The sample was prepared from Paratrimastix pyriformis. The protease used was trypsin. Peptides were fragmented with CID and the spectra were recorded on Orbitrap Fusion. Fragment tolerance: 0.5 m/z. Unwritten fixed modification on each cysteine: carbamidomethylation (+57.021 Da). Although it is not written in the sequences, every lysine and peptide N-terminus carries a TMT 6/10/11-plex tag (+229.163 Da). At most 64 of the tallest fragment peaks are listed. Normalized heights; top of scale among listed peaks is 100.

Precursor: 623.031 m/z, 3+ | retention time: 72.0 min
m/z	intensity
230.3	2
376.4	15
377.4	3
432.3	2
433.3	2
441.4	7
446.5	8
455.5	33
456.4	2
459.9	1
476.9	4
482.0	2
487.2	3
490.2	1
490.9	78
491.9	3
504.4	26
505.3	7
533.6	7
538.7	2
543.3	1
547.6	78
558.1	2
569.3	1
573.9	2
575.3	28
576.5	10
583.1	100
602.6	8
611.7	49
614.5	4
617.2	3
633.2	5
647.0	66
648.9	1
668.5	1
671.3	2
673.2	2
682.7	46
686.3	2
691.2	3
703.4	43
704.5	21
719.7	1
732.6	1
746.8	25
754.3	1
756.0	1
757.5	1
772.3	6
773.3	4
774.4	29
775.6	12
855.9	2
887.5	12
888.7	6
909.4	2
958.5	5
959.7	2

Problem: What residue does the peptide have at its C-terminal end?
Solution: Lysine, i.e. K.

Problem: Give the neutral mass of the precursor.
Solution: The expression (m/z − 1.00728) × 3 evaluates to 1866.071 Da.

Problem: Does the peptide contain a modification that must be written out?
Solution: No, none to report.

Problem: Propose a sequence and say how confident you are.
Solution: AELAGTHALAGAAQK
Probability correct: 99%

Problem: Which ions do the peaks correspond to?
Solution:
y1 376.4
y1 M+1 377.4
b7++ 455.5
y2-NH3 487.2
b8++ 490.9
y2 504.4
y2 M+1 505.3
b9++ 547.6
y3 575.3
y3 M+1 576.5
b10++ 583.1
b11++ 611.7
b12++ 647.0
b13++ 682.7
y5-NH3 686.3
y5 703.4
y5 M+1 704.5
b14++ 746.8
b6 772.3
b6 M+1 773.3
y6 774.4
y6 M+1 775.6
y7 887.5
y7 M+1 888.7
y8 958.5
y8 M+1 959.7

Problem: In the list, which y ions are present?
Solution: y1, y2, y3, y5, y6, y7 and y8.